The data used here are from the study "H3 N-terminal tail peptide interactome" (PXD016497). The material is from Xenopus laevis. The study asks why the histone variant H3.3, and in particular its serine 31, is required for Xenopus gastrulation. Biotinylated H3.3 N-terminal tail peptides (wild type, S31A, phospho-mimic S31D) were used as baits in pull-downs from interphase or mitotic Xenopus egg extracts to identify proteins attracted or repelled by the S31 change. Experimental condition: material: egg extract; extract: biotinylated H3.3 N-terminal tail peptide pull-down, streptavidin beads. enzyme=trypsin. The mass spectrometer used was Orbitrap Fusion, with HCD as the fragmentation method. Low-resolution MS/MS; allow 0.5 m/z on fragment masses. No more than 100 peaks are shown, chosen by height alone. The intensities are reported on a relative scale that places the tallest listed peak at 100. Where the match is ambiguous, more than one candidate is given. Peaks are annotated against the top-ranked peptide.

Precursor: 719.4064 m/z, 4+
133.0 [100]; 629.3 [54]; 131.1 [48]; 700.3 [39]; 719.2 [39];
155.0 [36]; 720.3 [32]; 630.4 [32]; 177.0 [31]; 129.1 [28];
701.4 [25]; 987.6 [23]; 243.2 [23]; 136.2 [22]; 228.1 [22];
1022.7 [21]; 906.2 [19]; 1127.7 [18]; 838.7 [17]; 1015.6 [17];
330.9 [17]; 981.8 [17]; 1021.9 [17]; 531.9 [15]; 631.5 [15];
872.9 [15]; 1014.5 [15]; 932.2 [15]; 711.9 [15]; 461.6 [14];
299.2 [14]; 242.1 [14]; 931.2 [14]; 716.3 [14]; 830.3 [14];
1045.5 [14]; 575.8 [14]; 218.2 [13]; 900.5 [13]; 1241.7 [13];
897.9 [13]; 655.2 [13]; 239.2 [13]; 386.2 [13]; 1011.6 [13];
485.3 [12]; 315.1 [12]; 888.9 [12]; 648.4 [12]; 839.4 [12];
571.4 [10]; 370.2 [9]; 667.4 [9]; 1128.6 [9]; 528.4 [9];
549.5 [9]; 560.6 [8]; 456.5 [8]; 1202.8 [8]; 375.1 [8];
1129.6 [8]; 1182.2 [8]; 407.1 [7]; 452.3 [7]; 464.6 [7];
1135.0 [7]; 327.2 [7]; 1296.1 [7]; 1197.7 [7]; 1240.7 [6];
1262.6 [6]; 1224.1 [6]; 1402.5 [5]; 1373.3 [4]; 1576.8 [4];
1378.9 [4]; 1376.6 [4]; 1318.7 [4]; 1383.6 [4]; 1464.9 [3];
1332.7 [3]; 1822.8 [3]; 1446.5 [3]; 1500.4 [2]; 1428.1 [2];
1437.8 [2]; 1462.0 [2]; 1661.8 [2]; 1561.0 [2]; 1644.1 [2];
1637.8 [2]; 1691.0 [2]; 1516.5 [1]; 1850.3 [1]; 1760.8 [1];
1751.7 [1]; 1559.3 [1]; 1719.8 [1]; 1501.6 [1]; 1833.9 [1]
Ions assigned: y6 629.3, a2 131.1, y7 700.3, y1-H2O 129.1, b5 2+ 243.2, b19-H2O 2+ 1022.7, y25 3+ 906.2, y10 1015.6, y19 2+ 981.8, y2 218.2, y9 900.5, y12 1241.7, y19 3+ 655.2, b4 386.2, b5 485.3, y6 2+ 315.1, y16 2+ 839.4, y8 2+ 407.1, b11 1197.7, y13 1378.9
Leading candidate: SAVQVWLKDGIVLSHLIN[Deamidated]SLAPNSIAK
Confidence: 0.70
Could also be: SAVQVWLKDGIVLSHLINSLAPNSIAK selected as M+1 (0.05)
Deamidation and a 13C precursor both add about 1 Da.